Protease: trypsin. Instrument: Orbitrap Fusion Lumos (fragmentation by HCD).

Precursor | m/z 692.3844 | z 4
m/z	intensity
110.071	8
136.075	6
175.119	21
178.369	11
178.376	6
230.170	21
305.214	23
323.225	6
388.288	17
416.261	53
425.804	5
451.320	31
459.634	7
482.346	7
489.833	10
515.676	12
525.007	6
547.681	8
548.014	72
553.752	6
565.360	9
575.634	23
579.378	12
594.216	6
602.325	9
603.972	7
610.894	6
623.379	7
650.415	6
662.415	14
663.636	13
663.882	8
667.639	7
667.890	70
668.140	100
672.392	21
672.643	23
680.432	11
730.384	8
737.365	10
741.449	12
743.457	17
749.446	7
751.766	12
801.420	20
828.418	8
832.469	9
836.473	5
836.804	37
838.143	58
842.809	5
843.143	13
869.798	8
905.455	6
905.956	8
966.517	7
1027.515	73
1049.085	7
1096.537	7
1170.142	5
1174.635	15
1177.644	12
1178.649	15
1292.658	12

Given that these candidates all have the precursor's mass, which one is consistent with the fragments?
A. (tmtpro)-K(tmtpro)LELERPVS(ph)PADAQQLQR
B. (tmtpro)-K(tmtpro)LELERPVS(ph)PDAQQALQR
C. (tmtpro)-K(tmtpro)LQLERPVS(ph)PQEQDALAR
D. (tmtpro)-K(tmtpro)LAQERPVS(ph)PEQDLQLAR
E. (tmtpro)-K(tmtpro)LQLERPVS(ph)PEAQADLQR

Answer: E ((tmtpro)-K(tmtpro)LQLERPVS(ph)PEAQADLQR).

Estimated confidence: 99%
Fragment ions: 175.119 is y1; 305.214 is cleaved tag; 416.261 is y3; 425.804 is b2++; 459.634 is b6+++; 489.833 is b3++; 525.007 is b8+++; 602.325 is y5; 610.894 is b5++; 667.890 is prec-H3PO4++++; 668.140 is prec-H3PO4++++ isotope; 680.432 is b6-NH3++; 730.384 is y6; 801.420 is y7; 966.517 is y17-H3PO4++; 1027.515 is y9; 1096.537 is y10-H3PO4; 1292.658 is y12-H3PO4